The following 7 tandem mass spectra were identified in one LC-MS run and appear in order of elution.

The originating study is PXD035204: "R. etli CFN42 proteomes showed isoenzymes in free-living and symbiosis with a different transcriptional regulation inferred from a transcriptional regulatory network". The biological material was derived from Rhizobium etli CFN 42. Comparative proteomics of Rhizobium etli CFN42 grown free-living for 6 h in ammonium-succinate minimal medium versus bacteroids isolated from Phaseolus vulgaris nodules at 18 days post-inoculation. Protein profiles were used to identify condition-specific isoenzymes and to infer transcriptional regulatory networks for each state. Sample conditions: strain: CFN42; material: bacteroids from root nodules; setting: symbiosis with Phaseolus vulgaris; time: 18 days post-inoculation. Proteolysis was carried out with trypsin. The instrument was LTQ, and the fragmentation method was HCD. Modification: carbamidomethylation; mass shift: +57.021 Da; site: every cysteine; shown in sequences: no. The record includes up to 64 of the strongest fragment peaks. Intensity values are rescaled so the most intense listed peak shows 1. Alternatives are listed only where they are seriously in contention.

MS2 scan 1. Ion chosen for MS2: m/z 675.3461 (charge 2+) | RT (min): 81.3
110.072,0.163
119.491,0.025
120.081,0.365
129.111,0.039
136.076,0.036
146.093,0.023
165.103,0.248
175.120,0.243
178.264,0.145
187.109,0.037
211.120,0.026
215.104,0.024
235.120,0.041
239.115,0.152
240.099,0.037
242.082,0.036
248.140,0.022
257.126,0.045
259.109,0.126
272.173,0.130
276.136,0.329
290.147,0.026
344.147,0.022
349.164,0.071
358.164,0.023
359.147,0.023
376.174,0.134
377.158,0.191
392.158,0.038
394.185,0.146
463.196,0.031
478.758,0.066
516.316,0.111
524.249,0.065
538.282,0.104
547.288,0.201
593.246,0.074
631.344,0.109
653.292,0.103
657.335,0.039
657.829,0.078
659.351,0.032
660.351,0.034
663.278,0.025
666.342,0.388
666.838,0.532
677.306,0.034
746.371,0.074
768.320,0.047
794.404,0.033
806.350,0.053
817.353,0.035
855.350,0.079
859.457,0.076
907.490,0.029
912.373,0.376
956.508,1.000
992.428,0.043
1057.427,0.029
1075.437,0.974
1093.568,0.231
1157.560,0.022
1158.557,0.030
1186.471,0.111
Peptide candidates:
* QQHPIDDILDR | 99%
Calculated monoisotopic mass: 1348.6735 Da | Mass error: +3.1 ppm | Explained intensity: 51%
Identified fragments:
110.072,0.163 = H immonium
119.491,0.025 = n/a
120.081,0.365 = n/a
129.111,0.039 = n/a
136.076,0.036 = n/a
146.093,0.023 = n/a
165.103,0.248 = n/a
175.120,0.243 = y1
178.264,0.145 = n/a
187.109,0.037 = n/a
211.120,0.026 = n/a
215.104,0.024 = n/a
235.120,0.041 = int(HP)
239.115,0.152 = b2-H2O
240.099,0.037 = b2-NH3
242.082,0.036 = n/a
248.140,0.022 = n/a
257.126,0.045 = b2
259.109,0.126 = n/a
272.173,0.130 = n/a
276.136,0.329 = n/a
290.147,0.026 = y2
344.147,0.022 = int(IDD)
349.164,0.071 = n/a
358.164,0.023 = n/a
359.147,0.023 = n/a
376.174,0.134 = b3-H2O
377.158,0.191 = b3-NH3
392.158,0.038 = n/a
394.185,0.146 = b3
463.196,0.031 = n/a
478.758,0.066 = y8++
516.316,0.111 = y4
524.249,0.065 = n/a
538.282,0.104 = y9-H2O++
547.288,0.201 = y9++
593.246,0.074 = n/a
631.344,0.109 = y5
653.292,0.103 = n/a
657.335,0.039 = n/a
657.829,0.078 = n/a
659.351,0.032 = n/a
660.351,0.034 = n/a
663.278,0.025 = n/a
666.342,0.388 = precursor-H2O++
666.838,0.532 = precursor-NH3++
677.306,0.034 = n/a
746.371,0.074 = y6
768.320,0.047 = n/a
794.404,0.033 = n/a
806.350,0.053 = n/a
817.353,0.035 = b7-NH3
855.350,0.079 = n/a
859.457,0.076 = y7
907.490,0.029 = n/a
912.373,0.376 = n/a
956.508,1.000 = y8
992.428,0.043 = n/a
1057.427,0.029 = n/a
1075.437,0.974 = n/a
1093.568,0.231 = y9
1157.560,0.022 = b10-H2O
1158.557,0.030 = b10-NH3
1186.471,0.111 = n/a

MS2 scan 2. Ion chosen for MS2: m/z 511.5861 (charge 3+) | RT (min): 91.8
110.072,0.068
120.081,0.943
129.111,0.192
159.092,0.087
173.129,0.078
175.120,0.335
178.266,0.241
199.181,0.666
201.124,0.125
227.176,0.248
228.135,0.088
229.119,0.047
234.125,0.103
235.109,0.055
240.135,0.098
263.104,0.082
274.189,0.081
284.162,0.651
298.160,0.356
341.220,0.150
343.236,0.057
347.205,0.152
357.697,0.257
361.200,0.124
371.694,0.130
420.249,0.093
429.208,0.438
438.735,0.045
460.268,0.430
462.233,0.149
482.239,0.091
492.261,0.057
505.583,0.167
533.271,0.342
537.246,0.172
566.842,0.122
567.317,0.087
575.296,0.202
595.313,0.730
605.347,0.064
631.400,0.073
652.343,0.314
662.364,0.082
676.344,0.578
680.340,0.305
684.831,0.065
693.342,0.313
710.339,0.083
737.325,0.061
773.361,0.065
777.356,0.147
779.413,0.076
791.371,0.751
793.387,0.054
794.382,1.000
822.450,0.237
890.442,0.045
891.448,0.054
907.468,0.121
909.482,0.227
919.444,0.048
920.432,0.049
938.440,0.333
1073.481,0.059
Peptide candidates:
* FGRPHFDTDWVR | 99%
Calculated monoisotopic mass: 1531.7320 Da | Mass error: +2.9 ppm | Explained intensity: 49%
Identified fragments:
110.072,0.068 = H immonium
120.081,0.943 = F immonium
129.111,0.192 = n/a
159.092,0.087 = W immonium
173.129,0.078 = n/a
175.120,0.335 = y1
178.266,0.241 = n/a
199.181,0.666 = n/a
201.124,0.125 = n/a
227.176,0.248 = n/a
228.135,0.088 = n/a
229.119,0.047 = n/a
234.125,0.103 = n/a
235.109,0.055 = int(FD-CO)
240.135,0.098 = n/a
263.104,0.082 = int(FD)
274.189,0.081 = y2
284.162,0.651 = n/a
298.160,0.356 = b5++
341.220,0.150 = n/a
343.236,0.057 = n/a
347.205,0.152 = n/a
357.697,0.257 = n/a
361.200,0.124 = b3
371.694,0.130 = b6++
420.249,0.093 = n/a
429.208,0.438 = b7++
438.735,0.045 = n/a
460.268,0.430 = y3
462.233,0.149 = n/a
482.239,0.091 = n/a
492.261,0.057 = n/a
505.583,0.167 = precursor-H2O+++
533.271,0.342 = n/a
537.246,0.172 = b9++
566.842,0.122 = n/a
567.317,0.087 = a5
575.296,0.202 = y4
595.313,0.730 = b5
605.347,0.064 = n/a
631.400,0.073 = n/a
652.343,0.314 = n/a
662.364,0.082 = n/a
676.344,0.578 = y5
680.340,0.305 = n/a
684.831,0.065 = y11-NH3++
693.342,0.313 = y11++
710.339,0.083 = n/a
737.325,0.061 = n/a
773.361,0.065 = y6-H2O
777.356,0.147 = n/a
779.413,0.076 = n/a
791.371,0.751 = y6
793.387,0.054 = n/a
794.382,1.000 = n/a
822.450,0.237 = n/a
890.442,0.045 = n/a
891.448,0.054 = n/a
907.468,0.121 = n/a
909.482,0.227 = n/a
919.444,0.048 = n/a
920.432,0.049 = y7-H2O
938.440,0.333 = y7
1073.481,0.059 = b9
Looks chimeric with: LSGLGLSGYR/2 at m/z 511.79, with b2 at 201.124, y4 at 482.239, y6 at 652.343, y8 at 822.450, y9 at 909.482

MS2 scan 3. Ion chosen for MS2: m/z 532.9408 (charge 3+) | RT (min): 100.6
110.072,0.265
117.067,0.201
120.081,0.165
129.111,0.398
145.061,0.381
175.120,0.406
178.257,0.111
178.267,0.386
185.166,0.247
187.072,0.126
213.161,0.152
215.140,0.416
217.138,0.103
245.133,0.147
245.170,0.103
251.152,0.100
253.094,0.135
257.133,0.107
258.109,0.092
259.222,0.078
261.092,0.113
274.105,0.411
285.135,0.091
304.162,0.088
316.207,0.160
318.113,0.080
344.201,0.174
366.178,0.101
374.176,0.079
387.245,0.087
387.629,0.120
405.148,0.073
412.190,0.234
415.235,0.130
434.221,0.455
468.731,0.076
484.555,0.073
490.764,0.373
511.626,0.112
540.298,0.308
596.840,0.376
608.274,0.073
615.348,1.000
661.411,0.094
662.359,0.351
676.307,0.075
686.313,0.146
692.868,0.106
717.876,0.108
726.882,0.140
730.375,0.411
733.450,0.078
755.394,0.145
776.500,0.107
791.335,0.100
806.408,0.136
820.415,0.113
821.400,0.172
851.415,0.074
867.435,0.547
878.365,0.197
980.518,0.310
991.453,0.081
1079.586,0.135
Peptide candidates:
* SGEMLVIHDPTLER | 99%
Calculated monoisotopic mass: 1595.7977 Da | Mass error: +1.8 ppm | Explained intensity: 64%
Identified fragments:
110.072,0.265 = H immonium
117.067,0.201 = a2
120.081,0.165 = n/a
129.111,0.398 = n/a
145.061,0.381 = b2
175.120,0.406 = y1
178.257,0.111 = n/a
178.267,0.386 = n/a
185.166,0.247 = int(LV-CO)
187.072,0.126 = int(GE)
213.161,0.152 = int(LV)
215.140,0.416 = int(TL)
217.138,0.103 = int(ML-CO)
245.133,0.147 = int(ML)
245.170,0.103 = n/a
251.152,0.100 = int(IH)
253.094,0.135 = int(HD)
257.133,0.107 = n/a
258.109,0.092 = n/a
259.222,0.078 = n/a
261.092,0.113 = int(EM)
274.105,0.411 = b3
285.135,0.091 = n/a
304.162,0.088 = y2
316.207,0.160 = n/a
318.113,0.080 = int(GEM)
344.201,0.174 = int(MLV)
366.178,0.101 = int(IHD)
374.176,0.079 = int(EML)
387.245,0.087 = n/a
387.629,0.120 = n/a
405.148,0.073 = b4
412.190,0.234 = n/a
415.235,0.130 = n/a
434.221,0.455 = b8++
468.731,0.076 = n/a
484.555,0.073 = n/a
490.764,0.373 = y8++
511.626,0.112 = n/a
540.298,0.308 = y9++
596.840,0.376 = y10++
608.274,0.073 = n/a
615.348,1.000 = y5
661.411,0.094 = n/a
662.359,0.351 = y11++
676.307,0.075 = n/a
686.313,0.146 = n/a
692.868,0.106 = n/a
717.876,0.108 = y12-H2O++
726.882,0.140 = y12++
730.375,0.411 = n/a
733.450,0.078 = n/a
755.394,0.145 = y13++
776.500,0.107 = n/a
791.335,0.100 = n/a
806.408,0.136 = n/a
820.415,0.113 = n/a
821.400,0.172 = n/a
851.415,0.074 = n/a
867.435,0.547 = b8
878.365,0.197 = n/a
980.518,0.310 = y8
991.453,0.081 = n/a
1079.586,0.135 = y9

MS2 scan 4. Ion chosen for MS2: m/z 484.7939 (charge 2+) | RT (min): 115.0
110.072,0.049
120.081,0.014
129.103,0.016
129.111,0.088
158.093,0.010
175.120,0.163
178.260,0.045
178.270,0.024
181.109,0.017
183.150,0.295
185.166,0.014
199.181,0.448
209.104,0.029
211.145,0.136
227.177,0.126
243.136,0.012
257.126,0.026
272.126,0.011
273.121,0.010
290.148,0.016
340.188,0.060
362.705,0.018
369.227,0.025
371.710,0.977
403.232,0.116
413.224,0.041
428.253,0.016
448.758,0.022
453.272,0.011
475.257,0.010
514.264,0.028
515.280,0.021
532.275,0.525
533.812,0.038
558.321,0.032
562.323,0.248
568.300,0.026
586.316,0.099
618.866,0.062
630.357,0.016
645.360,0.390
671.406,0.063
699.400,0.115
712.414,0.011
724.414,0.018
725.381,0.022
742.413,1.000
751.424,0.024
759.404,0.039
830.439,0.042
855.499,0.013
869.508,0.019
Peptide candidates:
* LLPLEIDR | 99%
Calculated monoisotopic mass: 967.5702 Da | Mass error: +3.1 ppm | Explained intensity: 78%
Identified fragments:
110.072,0.049 = n/a
120.081,0.014 = n/a
129.103,0.016 = n/a
129.111,0.088 = n/a
158.093,0.010 = y1-NH3
175.120,0.163 = y1
178.260,0.045 = n/a
178.270,0.024 = n/a
181.109,0.017 = n/a
183.150,0.295 = int(LP-CO)
185.166,0.014 = n/a
199.181,0.448 = a2
209.104,0.029 = n/a
211.145,0.136 = int(LP)
227.177,0.126 = b2
243.136,0.012 = int(LE)
257.126,0.026 = n/a
272.126,0.011 = n/a
273.121,0.010 = y2-NH3
290.148,0.016 = y2
340.188,0.060 = int(PLE)
362.705,0.018 = y6-H2O++
369.227,0.025 = n/a
371.710,0.977 = y6++
403.232,0.116 = y3
413.224,0.041 = n/a
428.253,0.016 = y7++
448.758,0.022 = n/a
453.272,0.011 = int(LPLE)
475.257,0.010 = n/a
514.264,0.028 = y4-H2O
515.280,0.021 = n/a
532.275,0.525 = y4
533.812,0.038 = n/a
558.321,0.032 = n/a
562.323,0.248 = n/a
568.300,0.026 = int(PLEID)
586.316,0.099 = n/a
618.866,0.062 = n/a
630.357,0.016 = n/a
645.360,0.390 = y5
671.406,0.063 = n/a
699.400,0.115 = n/a
712.414,0.011 = n/a
724.414,0.018 = n/a
725.381,0.022 = y6-NH3
742.413,1.000 = y6
751.424,0.024 = n/a
759.404,0.039 = n/a
830.439,0.042 = n/a
855.499,0.013 = y7
869.508,0.019 = n/a
Looks chimeric with: RLGMGALLGVAQGSVRPPR/4 at m/z 484.53, with y3 at 369.227, b5 at 515.280, b6 at 586.316, b7 at 699.400, b9 at 869.508

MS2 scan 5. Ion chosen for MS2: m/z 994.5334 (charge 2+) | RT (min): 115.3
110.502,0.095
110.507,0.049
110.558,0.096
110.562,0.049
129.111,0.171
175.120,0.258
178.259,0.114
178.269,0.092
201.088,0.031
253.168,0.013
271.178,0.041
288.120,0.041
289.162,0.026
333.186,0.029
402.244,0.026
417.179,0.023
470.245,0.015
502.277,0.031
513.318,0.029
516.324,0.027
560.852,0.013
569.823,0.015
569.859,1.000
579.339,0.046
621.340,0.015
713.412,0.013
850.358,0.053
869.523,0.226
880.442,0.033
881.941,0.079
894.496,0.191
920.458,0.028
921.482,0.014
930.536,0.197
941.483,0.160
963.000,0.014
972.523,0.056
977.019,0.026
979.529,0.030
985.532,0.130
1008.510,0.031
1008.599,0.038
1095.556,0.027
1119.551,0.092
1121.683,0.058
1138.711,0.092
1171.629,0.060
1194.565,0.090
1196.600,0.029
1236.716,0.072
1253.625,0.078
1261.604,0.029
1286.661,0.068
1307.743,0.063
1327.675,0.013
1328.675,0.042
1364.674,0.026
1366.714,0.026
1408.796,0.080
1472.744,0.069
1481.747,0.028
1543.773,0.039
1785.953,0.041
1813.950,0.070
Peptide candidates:
* AESFQTADIRPQVSGIIR | 90%
Calculated monoisotopic mass: 1987.0487 Da | Mass error: +1.8 ppm | Explained intensity: 55%
Identified fragments:
110.502,0.095 = n/a
110.507,0.049 = n/a
110.558,0.096 = n/a
110.562,0.049 = n/a
129.111,0.171 = n/a
175.120,0.258 = y1
178.259,0.114 = n/a
178.269,0.092 = n/a
201.088,0.031 = b2
253.168,0.013 = n/a
271.178,0.041 = y2-NH3
288.120,0.041 = b3
289.162,0.026 = n/a
333.186,0.029 = n/a
402.244,0.026 = n/a
417.179,0.023 = b4-H2O
470.245,0.015 = n/a
502.277,0.031 = n/a
513.318,0.029 = y9++
516.324,0.027 = n/a
560.852,0.013 = y10-H2O++
569.823,0.015 = n/a
569.859,1.000 = y10++
579.339,0.046 = n/a
621.340,0.015 = n/a
713.412,0.013 = y13++
850.358,0.053 = b8
869.523,0.226 = y8
880.442,0.033 = n/a
881.941,0.079 = n/a
894.496,0.191 = y16++
920.458,0.028 = n/a
921.482,0.014 = n/a
930.536,0.197 = n/a
941.483,0.160 = n/a
963.000,0.014 = n/a
972.523,0.056 = n/a
977.019,0.026 = n/a
979.529,0.030 = n/a
985.532,0.130 = precursor-H2O++
1008.510,0.031 = n/a
1008.599,0.038 = y9-NH3
1095.556,0.027 = n/a
1119.551,0.092 = b10
1121.683,0.058 = y10-NH3
1138.711,0.092 = y10
1171.629,0.060 = n/a
1194.565,0.090 = n/a
1196.600,0.029 = n/a
1236.716,0.072 = y11-NH3
1253.625,0.078 = n/a
1261.604,0.029 = n/a
1286.661,0.068 = n/a
1307.743,0.063 = y12-NH3
1327.675,0.013 = n/a
1328.675,0.042 = n/a
1364.674,0.026 = n/a
1366.714,0.026 = n/a
1408.796,0.080 = y13-NH3
1472.744,0.069 = n/a
1481.747,0.028 = n/a
1543.773,0.039 = n/a
1785.953,0.041 = a17
1813.950,0.070 = b17

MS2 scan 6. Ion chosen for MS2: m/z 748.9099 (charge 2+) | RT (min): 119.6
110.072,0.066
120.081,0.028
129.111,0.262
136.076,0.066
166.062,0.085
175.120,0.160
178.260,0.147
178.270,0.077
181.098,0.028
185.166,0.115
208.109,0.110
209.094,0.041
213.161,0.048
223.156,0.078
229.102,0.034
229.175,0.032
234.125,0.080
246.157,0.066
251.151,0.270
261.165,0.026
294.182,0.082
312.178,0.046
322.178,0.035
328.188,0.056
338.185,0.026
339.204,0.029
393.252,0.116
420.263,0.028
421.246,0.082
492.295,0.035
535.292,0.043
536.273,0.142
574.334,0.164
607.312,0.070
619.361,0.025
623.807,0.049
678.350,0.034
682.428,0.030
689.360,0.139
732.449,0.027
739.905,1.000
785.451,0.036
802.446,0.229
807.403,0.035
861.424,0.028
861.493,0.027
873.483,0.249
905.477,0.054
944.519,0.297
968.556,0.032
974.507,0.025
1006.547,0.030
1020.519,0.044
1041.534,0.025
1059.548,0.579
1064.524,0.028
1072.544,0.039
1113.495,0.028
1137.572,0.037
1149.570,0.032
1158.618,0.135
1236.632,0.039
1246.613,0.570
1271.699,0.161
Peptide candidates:
* QPLVDAALDQTVAR | 99%
Calculated monoisotopic mass: 1495.7995 Da | Mass error: +3.9 ppm | Explained intensity: 60%
Identified fragments:
110.072,0.066 = n/a
120.081,0.028 = n/a
129.111,0.262 = n/a
136.076,0.066 = n/a
166.062,0.085 = n/a
175.120,0.160 = y1
178.260,0.147 = n/a
178.270,0.077 = n/a
181.098,0.028 = n/a
185.166,0.115 = int(LV-CO)
208.109,0.110 = b2-H2O
209.094,0.041 = b2-NH3
213.161,0.048 = int(LV)
223.156,0.078 = n/a
229.102,0.034 = n/a
229.175,0.032 = n/a
234.125,0.080 = n/a
246.157,0.066 = y2
251.151,0.270 = n/a
261.165,0.026 = n/a
294.182,0.082 = n/a
312.178,0.046 = n/a
322.178,0.035 = b3-NH3
328.188,0.056 = int(LVD)
338.185,0.026 = n/a
339.204,0.029 = b3
393.252,0.116 = n/a
420.263,0.028 = b4-H2O
421.246,0.082 = b4-NH3
492.295,0.035 = n/a
535.292,0.043 = b5-H2O
536.273,0.142 = b5-NH3
574.334,0.164 = y5
607.312,0.070 = b6-NH3
619.361,0.025 = n/a
623.807,0.049 = n/a
678.350,0.034 = b7-NH3
682.428,0.030 = n/a
689.360,0.139 = y6
732.449,0.027 = n/a
739.905,1.000 = precursor-H2O++
785.451,0.036 = n/a
802.446,0.229 = y7
807.403,0.035 = n/a
861.424,0.028 = n/a
861.493,0.027 = n/a
873.483,0.249 = y8
905.477,0.054 = b9-H2O
944.519,0.297 = y9
968.556,0.032 = n/a
974.507,0.025 = n/a
1006.547,0.030 = n/a
1020.519,0.044 = n/a
1041.534,0.025 = y10-H2O
1059.548,0.579 = y10
1064.524,0.028 = n/a
1072.544,0.039 = n/a
1113.495,0.028 = n/a
1137.572,0.037 = n/a
1149.570,0.032 = n/a
1158.618,0.135 = y11
1236.632,0.039 = n/a
1246.613,0.570 = n/a
1271.699,0.161 = y12

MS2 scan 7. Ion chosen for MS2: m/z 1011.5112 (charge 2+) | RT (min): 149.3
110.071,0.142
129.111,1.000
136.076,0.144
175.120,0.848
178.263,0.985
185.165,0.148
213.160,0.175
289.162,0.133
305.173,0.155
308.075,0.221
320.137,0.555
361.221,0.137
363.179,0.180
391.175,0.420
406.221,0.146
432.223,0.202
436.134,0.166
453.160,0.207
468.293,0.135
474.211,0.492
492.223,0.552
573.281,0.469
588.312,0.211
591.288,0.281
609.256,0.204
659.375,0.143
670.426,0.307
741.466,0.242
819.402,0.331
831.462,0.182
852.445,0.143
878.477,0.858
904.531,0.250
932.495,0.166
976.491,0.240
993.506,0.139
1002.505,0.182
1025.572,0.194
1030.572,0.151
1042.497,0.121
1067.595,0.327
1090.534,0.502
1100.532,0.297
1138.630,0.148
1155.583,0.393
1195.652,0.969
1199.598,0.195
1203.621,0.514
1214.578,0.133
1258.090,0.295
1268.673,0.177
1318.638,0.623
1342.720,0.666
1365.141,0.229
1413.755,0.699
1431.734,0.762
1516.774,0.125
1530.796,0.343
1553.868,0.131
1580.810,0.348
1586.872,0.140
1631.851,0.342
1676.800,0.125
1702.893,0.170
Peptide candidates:
* [-17.0265]-QAHATVLDINGSMLGVGAER | 99%
Calculated monoisotopic mass: 2021.0000 Da | Mass error: +3.9 ppm | Explained intensity: 43%
Identified fragments:
110.071,0.142 = H immonium
129.111,1.000 = n/a
136.076,0.144 = n/a
175.120,0.848 = y1
178.263,0.985 = n/a
185.165,0.148 = int(VL-CO)
213.160,0.175 = int(VL)
289.162,0.133 = n/a
305.173,0.155 = n/a
308.075,0.221 = n/a
320.137,0.555 = b3
361.221,0.137 = n/a
363.179,0.180 = a4
391.175,0.420 = b4
406.221,0.146 = n/a
432.223,0.202 = y4
436.134,0.166 = n/a
453.160,0.207 = n/a
468.293,0.135 = n/a
474.211,0.492 = b5-H2O
492.223,0.552 = b5
573.281,0.469 = b6-H2O
588.312,0.211 = y6
591.288,0.281 = b6
609.256,0.204 = n/a
659.375,0.143 = n/a
670.426,0.307 = n/a
741.466,0.242 = n/a
819.402,0.331 = b8
831.462,0.182 = n/a
852.445,0.143 = n/a
878.477,0.858 = n/a
904.531,0.250 = n/a
932.495,0.166 = b9
976.491,0.240 = y10
993.506,0.139 = n/a
1002.505,0.182 = precursor-H2O++
1025.572,0.194 = n/a
1030.572,0.151 = n/a
1042.497,0.121 = n/a
1067.595,0.327 = n/a
1090.534,0.502 = y11
1100.532,0.297 = n/a
1138.630,0.148 = n/a
1155.583,0.393 = n/a
1195.652,0.969 = n/a
1199.598,0.195 = n/a
1203.621,0.514 = y12
1214.578,0.133 = n/a
1258.090,0.295 = n/a
1268.673,0.177 = n/a
1318.638,0.623 = y13
1342.720,0.666 = n/a
1365.141,0.229 = n/a
1413.755,0.699 = n/a
1431.734,0.762 = y14
1516.774,0.125 = n/a
1530.796,0.343 = y15
1553.868,0.131 = n/a
1580.810,0.348 = n/a
1586.872,0.140 = n/a
1631.851,0.342 = y16
1676.800,0.125 = n/a
1702.893,0.170 = y17